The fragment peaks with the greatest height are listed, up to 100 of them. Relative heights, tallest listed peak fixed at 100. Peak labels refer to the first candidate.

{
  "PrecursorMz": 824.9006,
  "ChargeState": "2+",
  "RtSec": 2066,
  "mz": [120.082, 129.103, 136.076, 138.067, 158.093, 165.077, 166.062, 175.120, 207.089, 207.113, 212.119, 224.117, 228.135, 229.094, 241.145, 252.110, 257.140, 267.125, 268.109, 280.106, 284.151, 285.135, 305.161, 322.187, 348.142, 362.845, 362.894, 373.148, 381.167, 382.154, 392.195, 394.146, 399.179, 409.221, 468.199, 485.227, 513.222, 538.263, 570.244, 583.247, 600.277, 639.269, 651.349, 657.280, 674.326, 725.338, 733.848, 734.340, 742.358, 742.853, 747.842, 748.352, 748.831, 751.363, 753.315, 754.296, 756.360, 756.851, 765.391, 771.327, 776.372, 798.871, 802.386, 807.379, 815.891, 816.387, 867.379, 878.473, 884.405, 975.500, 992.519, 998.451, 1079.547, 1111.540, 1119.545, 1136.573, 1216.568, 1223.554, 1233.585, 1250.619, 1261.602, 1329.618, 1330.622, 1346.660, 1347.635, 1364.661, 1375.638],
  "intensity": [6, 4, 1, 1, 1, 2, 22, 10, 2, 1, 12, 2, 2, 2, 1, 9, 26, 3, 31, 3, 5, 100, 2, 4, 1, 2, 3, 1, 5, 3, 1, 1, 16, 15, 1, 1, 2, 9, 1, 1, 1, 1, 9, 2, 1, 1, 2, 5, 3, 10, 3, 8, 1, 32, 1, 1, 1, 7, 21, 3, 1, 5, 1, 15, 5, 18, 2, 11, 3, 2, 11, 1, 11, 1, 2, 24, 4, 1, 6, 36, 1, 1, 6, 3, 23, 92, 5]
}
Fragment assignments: 175.120: y1, 322.187: y2, 409.221: y3, 538.263: y4, 651.349: y5, 765.391: y6, 878.473: y7, 992.519: y8, 1079.547: y9, 1136.573: y10, 1250.619: y11, 1364.661: y12, 751.363: y13(2+), 285.135: b2, 399.179: b3, 513.222: b4, 570.244: b5, 657.280: b6, 771.327: b7, 884.405: b8, 998.451: b9, 1111.540: b10, 158.093: y1-NH3, 305.161: y2-NH3, 392.195: y3-NH3, 975.500: y8-NH3, 1119.545: y10-NH3, 1233.585: y11-NH3, 1346.660: y12-H2O, 1347.635: y12-NH3, 674.326: y12-NH3(2+), 742.358: y13-H2O(2+), 742.853: y13-NH3(2+), 267.125: b2-H2O, 381.167: b3-H2O, 382.154: b3-NH3, 639.269: b6-H2O, 753.315: b7-H2O, 754.296: b7-NH3, 867.379: b8-NH3, 1223.554: b11-NH3, 257.140: a2, 485.227: a4, 815.891: precursor-H2O(2+), 816.387: precursor-NH3(2+), 224.117: internal-HN-CO, 228.135: internal-NI, 229.094: internal-NN, 252.110: internal-HN, 373.148: internal-NNGS, 120.082: Imm-F
Top hit: FHNNGSNINLESFR
Probability correct: 99%
Mods: none
Calculated monoisotopic mass: 1647.7754 Da
Precursor error: +6.8 ppm
Intensity explained: 78%
Protein: PH domain-containing protein DDB_G0275795 (DDB_G0275795, Q1ZXL0)
Position in protein: 469-482
Protein's organism: Dictyostelium discoideum
Precursor neutral mass: 1647.787 Da
Specificity: one end was not made by the enzyme

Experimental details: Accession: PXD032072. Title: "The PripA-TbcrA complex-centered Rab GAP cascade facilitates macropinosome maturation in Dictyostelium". The biological material was derived from Dictyostelium discoideum. The study identifies the PripA-TbcrA complex acting as a Rab GAP cascade during macropinosome maturation in Dictyostelium. Proteins bound to PripA-GFP were pulled down with anti-GFP beads, separated by SDS-PAGE, and each lane was cut into three slices for LC-MS/MS. Anti-GFP immunoprecipitation from cell lysates, SDS-PAGE, lane cut into three slices, in-gel trypsin digestion; Easy-nLC1000 C18 120 min gradient, Q Exactive top-15 DDA HCD. The sample was digested using trypsin. Recorded with HCD fragmentation (instrument: Q Exactive).